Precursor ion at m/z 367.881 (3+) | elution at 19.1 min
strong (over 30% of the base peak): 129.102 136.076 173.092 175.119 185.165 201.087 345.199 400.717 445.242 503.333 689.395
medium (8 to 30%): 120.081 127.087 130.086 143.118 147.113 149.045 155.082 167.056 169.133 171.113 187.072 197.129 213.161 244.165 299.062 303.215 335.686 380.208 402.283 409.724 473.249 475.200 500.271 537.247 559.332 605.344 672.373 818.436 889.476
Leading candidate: LVAEGETVKR, probability 99%
Theoretical neutral mass: 1100.6190 Da; Cleavages seen: 7 of 9; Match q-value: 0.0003
Fragment matches: y6 = 689.395 | a2 = 185.165 | int. AE-CO = 173.092 | y1 = 175.119 | int. AE = 201.087 | y8^2 = 445.242 | y7-H2O^2 = 400.717 | y4 = 503.333 | y6^2 = 345.199 | y7 = 818.436 | y2 = 303.215 | y7^2 = 409.724 | int. VA-CO = 143.118 | b2 = 213.161 | int. VA = 171.113 | y3 = 402.283 | y6-NH3 = 672.373 | y8 = 889.476 | int. EG = 187.072

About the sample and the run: Organism(s): Sporothrix sp. Peptides were produced with trypsin as the protease. Acquired on Orbitrap Exploris 480 with HCD.